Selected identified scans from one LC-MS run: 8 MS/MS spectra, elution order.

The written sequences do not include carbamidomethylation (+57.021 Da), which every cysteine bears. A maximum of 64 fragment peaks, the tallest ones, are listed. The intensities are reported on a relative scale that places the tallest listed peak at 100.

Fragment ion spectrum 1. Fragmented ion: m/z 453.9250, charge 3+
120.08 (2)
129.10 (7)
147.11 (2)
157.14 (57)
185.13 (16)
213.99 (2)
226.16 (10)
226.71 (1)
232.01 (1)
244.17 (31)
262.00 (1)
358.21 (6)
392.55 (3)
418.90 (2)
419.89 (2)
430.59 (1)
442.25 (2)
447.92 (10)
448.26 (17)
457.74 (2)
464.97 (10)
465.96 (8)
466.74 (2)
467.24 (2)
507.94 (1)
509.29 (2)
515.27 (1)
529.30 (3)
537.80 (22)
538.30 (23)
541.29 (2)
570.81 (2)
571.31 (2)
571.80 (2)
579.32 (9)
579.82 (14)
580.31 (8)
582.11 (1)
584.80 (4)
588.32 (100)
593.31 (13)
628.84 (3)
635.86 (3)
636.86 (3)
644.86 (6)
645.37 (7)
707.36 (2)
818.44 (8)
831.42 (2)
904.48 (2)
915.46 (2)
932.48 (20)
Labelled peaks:
- y1 +K, 147.11
- y2 +P, 244.17
- y3 +N, 358.21
- y8++, 509.29
- y9++ +G, 537.80
- y10++ +T, 588.32
- y10+++, 392.55
- y11++ +L, 644.86
- b2 +AL, 185.13
- y1-H2O, 129.10
- y2-H2O, 226.16
- y10-H2O++, 579.32
- y11-H2O++, 635.86
- a2, 157.14
- precursor-H2O+++, 447.92
- imm(F), 120.08
- y9++ M+1, 538.30
- y11++ M+1, 645.37
Best hit: ALTGFRNNKNPK - 0.99

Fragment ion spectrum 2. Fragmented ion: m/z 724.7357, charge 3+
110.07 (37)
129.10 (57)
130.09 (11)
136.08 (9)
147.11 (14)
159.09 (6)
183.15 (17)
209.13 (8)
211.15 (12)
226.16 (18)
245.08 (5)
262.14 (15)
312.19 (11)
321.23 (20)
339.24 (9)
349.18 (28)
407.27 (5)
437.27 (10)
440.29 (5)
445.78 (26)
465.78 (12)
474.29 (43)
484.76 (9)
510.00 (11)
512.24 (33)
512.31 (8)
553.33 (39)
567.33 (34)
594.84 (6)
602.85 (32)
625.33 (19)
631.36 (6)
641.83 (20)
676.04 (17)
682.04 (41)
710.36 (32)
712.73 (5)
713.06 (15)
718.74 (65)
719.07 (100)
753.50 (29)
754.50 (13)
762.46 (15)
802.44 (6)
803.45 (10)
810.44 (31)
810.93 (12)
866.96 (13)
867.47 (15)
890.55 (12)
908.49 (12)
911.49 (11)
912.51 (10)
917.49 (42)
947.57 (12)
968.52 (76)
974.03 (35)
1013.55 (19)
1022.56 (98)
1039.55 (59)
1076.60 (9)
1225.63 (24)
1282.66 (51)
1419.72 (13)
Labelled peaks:
- y1 +K, 147.11
- y10, 1039.55
- y11 +W, 1225.63
- y12 +G, 1282.66
- y12++, 641.83
- y13 +H, 1419.72
- y13++, 710.36
- y16++ +LSL, 866.96
- y17++ +T, 917.49
- y18++ +L, 974.03
- y19++ +P, 1022.56
- y19+++, 682.04
- b2 +KP, 226.16
- b3 +L, 339.24
- b4 +T, 440.29
- b7 +LSL, 753.50
- b8 +H, 890.55
- b8++, 445.78
- b9 +G, 947.57
- b9++, 474.29
- b10++ +W, 567.33
- b19++, 1013.55
- y1-H2O, 129.10
- y1-NH3, 130.09
- y17-H2O++, 908.49
- b2-NH3, 209.13
- b3-H2O, 321.23
- b6-NH3++, 312.19
- b8-NH3++, 437.27
- b9-NH3++, 465.78
- b17-H2O++, 911.49
- precursor-H2O+++, 718.74
- precursor-NH3+++, 719.07
- internal-PL-CO, 183.15
- internal-PL, 211.15
- internal-PLTLS, 512.31
- imm(H), 110.07
- imm(W), 159.09
- y16++ M+1, 867.47
Best hit: KPLTLSLHGWTGTGKN(deam)FVSK - 0.90

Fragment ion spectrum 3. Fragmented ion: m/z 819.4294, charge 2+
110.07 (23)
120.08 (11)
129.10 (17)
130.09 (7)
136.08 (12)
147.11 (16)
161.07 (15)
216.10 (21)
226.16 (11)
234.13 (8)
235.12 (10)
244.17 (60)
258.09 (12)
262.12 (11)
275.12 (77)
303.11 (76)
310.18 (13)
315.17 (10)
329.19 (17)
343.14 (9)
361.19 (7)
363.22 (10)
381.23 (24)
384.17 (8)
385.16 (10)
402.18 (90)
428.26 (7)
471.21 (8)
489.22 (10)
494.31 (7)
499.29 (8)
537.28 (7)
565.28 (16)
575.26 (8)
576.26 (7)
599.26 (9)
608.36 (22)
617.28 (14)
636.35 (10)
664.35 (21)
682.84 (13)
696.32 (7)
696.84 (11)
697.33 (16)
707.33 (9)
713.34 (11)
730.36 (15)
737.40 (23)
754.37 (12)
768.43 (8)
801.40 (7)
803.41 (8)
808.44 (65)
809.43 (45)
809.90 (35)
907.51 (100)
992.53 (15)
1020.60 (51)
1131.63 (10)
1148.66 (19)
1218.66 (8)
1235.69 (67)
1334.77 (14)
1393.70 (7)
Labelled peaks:
- y1 +K, 147.11
- y2 +P, 244.17
- y3 +H, 381.23
- y4 +L, 494.31
- y5 +N, 608.36
- y6 +E, 737.40
- y7 +A, 808.44
- y8 +V, 907.51
- y9 +I, 1020.60
- y10 +Q, 1148.66
- y11 +S, 1235.69
- y12 +V, 1334.77
- y1-H2O, 129.10
- y1-NH3, 130.09
- y2-H2O, 226.16
- y3-H2O, 363.22
- y10-NH3, 1131.63
- y11-NH3, 1218.66
- internal-SQ, 216.10
- internal-HP, 235.12
- internal-VSQ, 315.17
- internal-SQI, 329.19
- internal-VSQI, 428.26
- imm(H), 110.07
- imm(F), 120.08
Best hit: (ac)-NFVSQIVAENLHPK - 0.90

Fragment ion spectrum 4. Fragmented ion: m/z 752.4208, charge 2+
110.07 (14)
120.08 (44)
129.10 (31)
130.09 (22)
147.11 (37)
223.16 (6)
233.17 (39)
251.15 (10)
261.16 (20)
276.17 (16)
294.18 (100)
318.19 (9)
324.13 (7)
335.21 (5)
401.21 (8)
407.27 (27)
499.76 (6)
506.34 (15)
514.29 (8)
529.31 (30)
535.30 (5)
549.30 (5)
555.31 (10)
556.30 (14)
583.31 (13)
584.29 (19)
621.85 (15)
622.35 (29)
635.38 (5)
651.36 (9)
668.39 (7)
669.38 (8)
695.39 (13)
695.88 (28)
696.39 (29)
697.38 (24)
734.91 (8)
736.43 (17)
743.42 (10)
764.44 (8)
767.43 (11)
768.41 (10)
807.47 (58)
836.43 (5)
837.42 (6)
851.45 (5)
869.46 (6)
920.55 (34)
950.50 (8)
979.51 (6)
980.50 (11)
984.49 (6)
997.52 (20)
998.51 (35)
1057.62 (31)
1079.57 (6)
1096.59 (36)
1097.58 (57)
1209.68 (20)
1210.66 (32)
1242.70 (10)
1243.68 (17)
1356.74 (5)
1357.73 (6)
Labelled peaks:
- y1 +K, 147.11
- y2 +F, 294.18
- y3 +I, 407.27
- y4 +V, 506.34
- y5 +E, 635.38
- y6 +T, 736.43
- y7 +A, 807.47
- y8 +L, 920.55
- y9 +H, 1057.62
- y9++, 529.31
- y11 +GQ(deam), 1243.68
- y11++, 622.35
- y12++ +F, 695.88
- b2 +LF, 261.16
- b3 +G, 318.19
- b5 +Q(deam)H, 584.29
- b6 +L, 697.38
- b7 +A, 768.41
- b8 +T, 869.46
- b9 +E, 998.51
- b9++, 499.76
- b10 +V, 1097.58
- b10++, 549.30
- b11 +I, 1210.66
- b12 +F, 1357.73
- y1-H2O, 129.10
- y1-NH3, 130.09
- y2-H2O, 276.17
- b8-H2O, 851.45
- b9-H2O, 980.50
- b10-H2O, 1079.57
- a2, 233.17
- a5, 556.30
- a6, 669.38
- precursor-H2O++, 743.42
- internal-HL-CO, 223.16
- internal-HL, 251.15
- internal-GQ(deam)H, 324.13
- internal-ATEV, 401.21
- imm(H), 110.07
- imm(F), 120.08
- y12++ M+1, 696.39
Best hit: LFGQ(deam)HLATEVIFK - 0.99

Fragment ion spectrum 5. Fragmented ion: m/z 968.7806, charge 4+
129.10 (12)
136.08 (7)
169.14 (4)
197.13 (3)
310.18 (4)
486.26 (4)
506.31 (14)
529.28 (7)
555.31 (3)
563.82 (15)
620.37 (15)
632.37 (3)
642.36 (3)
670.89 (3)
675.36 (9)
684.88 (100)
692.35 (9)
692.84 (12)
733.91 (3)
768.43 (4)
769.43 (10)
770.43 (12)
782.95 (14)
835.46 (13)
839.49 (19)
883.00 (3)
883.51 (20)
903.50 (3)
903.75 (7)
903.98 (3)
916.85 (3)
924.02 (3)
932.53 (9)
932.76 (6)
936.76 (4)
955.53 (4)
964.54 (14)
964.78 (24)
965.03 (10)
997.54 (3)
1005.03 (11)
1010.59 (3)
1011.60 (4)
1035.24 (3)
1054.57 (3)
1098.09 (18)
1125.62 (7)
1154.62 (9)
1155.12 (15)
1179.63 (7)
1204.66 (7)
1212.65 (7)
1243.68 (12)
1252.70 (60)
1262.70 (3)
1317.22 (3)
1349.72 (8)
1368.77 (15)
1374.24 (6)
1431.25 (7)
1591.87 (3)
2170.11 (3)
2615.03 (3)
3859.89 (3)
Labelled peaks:
- y6, 632.37
- y7 +H, 769.43
- y10 +GLW, 1125.62
- y11 +S, 1212.65
- y12 +H, 1349.72
- y12++, 675.36
- y14 +NK, 1591.87
- y18++, 1005.03
- y19++ +V, 1054.57
- y20++ +S, 1098.09
- y21++ +L, 1154.62
- y23++ +PV, 1252.70
- y23+++, 835.46
- y24++ +E, 1317.22
- y26++ +DL, 1431.25
- y33++++, 936.76
- b4, 529.28
- b5 +I, 642.36
- b6 +Q, 770.43
- b7 +L, 883.51
- b8 +K, 1011.60
- b8++, 506.31
- b9++ +D, 563.82
- b10++ +L, 620.37
- b11 +E, 1368.77
- b11++, 684.88
- b13++ +PV, 782.95
- b14++ +L, 839.49
- b15++ +S, 883.00
- b16++ +V, 932.53
- b18++ +GV, 1010.59
- b24++, 1374.24
- b27+++ +GLW, 1035.24
- y1-H2O, 129.10
- y23-H2O++, 1243.68
- b9-NH3++, 555.31
- b16-NH3++, 924.02
- precursor-NH3++++, 964.54
- internal-PV-CO, 169.14
- internal-PV, 197.13
- internal-KDLE, 486.26
- y21++ M+1, 1155.12
Best hit: KREDIQLKDLEPVLSVGVFNNKHSGLWHSGLIDK - 0.99

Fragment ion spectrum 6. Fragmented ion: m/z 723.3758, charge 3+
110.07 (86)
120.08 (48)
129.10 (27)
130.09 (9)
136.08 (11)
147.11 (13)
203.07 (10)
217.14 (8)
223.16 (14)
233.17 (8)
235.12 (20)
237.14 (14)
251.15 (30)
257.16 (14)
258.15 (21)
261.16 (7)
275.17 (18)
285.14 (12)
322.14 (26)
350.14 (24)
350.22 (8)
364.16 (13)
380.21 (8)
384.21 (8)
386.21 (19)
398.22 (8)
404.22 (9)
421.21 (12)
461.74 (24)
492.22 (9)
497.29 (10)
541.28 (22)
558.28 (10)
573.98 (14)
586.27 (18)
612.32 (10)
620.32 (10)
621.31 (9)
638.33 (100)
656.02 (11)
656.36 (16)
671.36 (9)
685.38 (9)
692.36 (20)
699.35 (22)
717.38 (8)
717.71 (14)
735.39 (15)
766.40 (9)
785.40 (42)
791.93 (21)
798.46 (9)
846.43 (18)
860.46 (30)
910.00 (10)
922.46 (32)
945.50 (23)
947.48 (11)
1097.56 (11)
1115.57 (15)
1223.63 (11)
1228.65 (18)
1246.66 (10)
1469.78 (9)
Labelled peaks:
- y1 +K, 147.11
- y2 +Q, 275.17
- y4 +HE, 541.28
- y5 +P, 638.33
- y6 +F, 785.40
- y7 +H, 922.46
- y7++, 461.74
- y10 +STL, 1223.63
- y10++, 612.32
- y12 +FV, 1469.78
- y12++, 735.39
- y13++ +L, 791.93
- y14++ +H, 860.46
- y15++ +V, 910.00
- y16+++ +F, 656.02
- b2 +SN(deam), 203.07
- b3 +F, 350.14
- b5 +VH, 586.27
- b6 +L, 699.35
- b7 +F, 846.43
- b8 +V, 945.50
- b11 +STL, 1246.66
- b12++ +H, 692.36
- b16++, 947.48
- y1-H2O, 129.10
- y1-NH3, 130.09
- y2-H2O, 257.16
- y2-NH3, 258.15
- y3-H2O, 386.21
- y5-H2O, 620.32
- y5-NH3, 621.31
- b10-H2O, 1115.57
- b11-H2O, 1228.65
- a3, 322.14
- a5, 558.28
- a6, 671.36
- precursor-H2O+++, 717.38
- precursor-NH3+++, 717.71
- internal-HL-CO, 223.16
- internal-LF-CO, 233.17
- internal-PH, 235.12
- internal-VH, 237.14
- internal-HL, 251.15
- internal-LF, 261.16
- internal-HF, 285.14
- internal-VHL, 350.22
- internal-PHE, 364.16
- internal-FVH, 384.21
- internal-HLF, 398.22
- internal-PHEQ, 492.22
- internal-FVHL, 497.29
- imm(H), 110.07
- imm(F), 120.08
- y16+++ M+1, 656.36
Best hit: SN(deam)FVHLFVSTLHFPHEQK - 0.99

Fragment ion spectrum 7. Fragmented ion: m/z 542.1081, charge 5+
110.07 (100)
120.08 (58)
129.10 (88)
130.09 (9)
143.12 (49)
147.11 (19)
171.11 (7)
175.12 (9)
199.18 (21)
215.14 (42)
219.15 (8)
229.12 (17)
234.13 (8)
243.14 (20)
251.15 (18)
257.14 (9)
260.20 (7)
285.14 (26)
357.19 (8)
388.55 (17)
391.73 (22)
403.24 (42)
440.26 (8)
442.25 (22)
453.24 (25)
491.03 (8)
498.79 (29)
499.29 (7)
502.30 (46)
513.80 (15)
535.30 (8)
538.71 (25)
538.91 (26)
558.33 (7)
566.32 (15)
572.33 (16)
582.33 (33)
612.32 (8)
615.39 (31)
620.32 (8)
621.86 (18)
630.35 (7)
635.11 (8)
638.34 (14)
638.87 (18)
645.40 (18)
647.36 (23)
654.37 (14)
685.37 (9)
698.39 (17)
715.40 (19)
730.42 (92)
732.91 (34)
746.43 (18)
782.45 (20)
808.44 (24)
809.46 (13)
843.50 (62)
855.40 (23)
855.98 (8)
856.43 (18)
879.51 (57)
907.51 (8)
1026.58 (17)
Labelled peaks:
- y1 +K, 147.11
- y2 +I, 260.20
- y5 +EQK, 645.40
- y6 +H, 782.45
- y6++, 391.73
- y7 +P, 879.51
- y7++, 440.26
- y8 +F, 1026.58
- y8++, 513.80
- y9++ +H, 582.33
- y9+++, 388.55
- y10++ +L, 638.87
- y12++ +ST, 732.91
- y14++ +FV, 855.98
- y16+++ +HL, 654.37
- b2 +GL, 171.11
- b6, 647.36
- b7 +V, 746.43
- b8++ +H, 442.25
- b9++ +L, 498.79
- b10++ +F, 572.33
- b11++ +V, 621.86
- y1-H2O, 129.10
- y1-NH3, 130.09
- y10-NH3++, 630.35
- a2, 143.12
- precursor-NH3^5, 538.71
- internal-TL, 215.14
- internal-HL, 251.15
- internal-HF-CO, 257.14
- internal-HF, 285.14
- internal-PHEQK, 620.32
- imm(H), 110.07
- imm(F), 120.08
- precursor-NH3^5 M+1, 538.91
Best hit: GLKSNFVHLFVSTLHFPHEQKIK - 0.99

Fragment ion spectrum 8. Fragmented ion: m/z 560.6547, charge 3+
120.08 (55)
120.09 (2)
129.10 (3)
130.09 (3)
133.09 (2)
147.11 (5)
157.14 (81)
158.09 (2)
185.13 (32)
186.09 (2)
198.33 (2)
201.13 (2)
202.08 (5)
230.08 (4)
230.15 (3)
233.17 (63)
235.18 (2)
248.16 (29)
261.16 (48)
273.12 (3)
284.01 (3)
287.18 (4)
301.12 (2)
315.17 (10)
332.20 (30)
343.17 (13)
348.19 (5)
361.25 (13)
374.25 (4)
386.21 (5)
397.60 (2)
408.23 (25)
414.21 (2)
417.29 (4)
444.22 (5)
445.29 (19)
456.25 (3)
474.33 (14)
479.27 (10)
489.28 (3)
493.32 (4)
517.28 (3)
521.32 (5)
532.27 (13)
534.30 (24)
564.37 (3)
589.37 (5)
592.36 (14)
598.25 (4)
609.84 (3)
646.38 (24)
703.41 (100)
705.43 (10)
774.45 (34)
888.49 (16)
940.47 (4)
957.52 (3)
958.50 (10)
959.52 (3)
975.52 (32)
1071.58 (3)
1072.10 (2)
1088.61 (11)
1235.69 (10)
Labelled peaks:
- y1 +K, 147.11
- y2 +T, 248.16
- y3 +I, 361.25
- y4 +L, 474.33
- y5 +D, 589.37
- y6 +G, 646.38
- y7 +G, 703.41
- y8 +A, 774.45
- y9 +N, 888.49
- y10 +S, 975.52
- y11 +L, 1088.61
- b2 +AI, 185.13
- b3 +F, 332.20
- b4 +I, 445.29
- b5 +F, 592.36
- y1-H2O, 129.10
- y1-NH3, 130.09
- y2-H2O, 230.15
- y10-H2O, 957.52
- y10-NH3, 958.50
- y11-NH3, 1071.58
- a2, 157.14
- a4, 417.29
- internal-NA-CO, 158.09
- internal-NA, 186.09
- internal-LS, 201.13
- internal-SN, 202.08
- internal-GGD, 230.08
- internal-IF-CO, 233.17
- internal-IF, 261.16
- internal-SNA, 273.12
- internal-AGGD, 301.12
- internal-LSN, 315.17
- internal-GGDL, 343.17
- internal-FLS, 348.19
- internal-IFI, 374.25
- internal-LSNA, 386.21
- internal-FIF, 408.23
- internal-IFIF, 521.32
- imm(F), 120.08
Best hit: AIFIFLSNAGGDLITK - 0.99

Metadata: This sample is of Homo sapiens origin. Digested with trypsin. Fragmentation by HCD.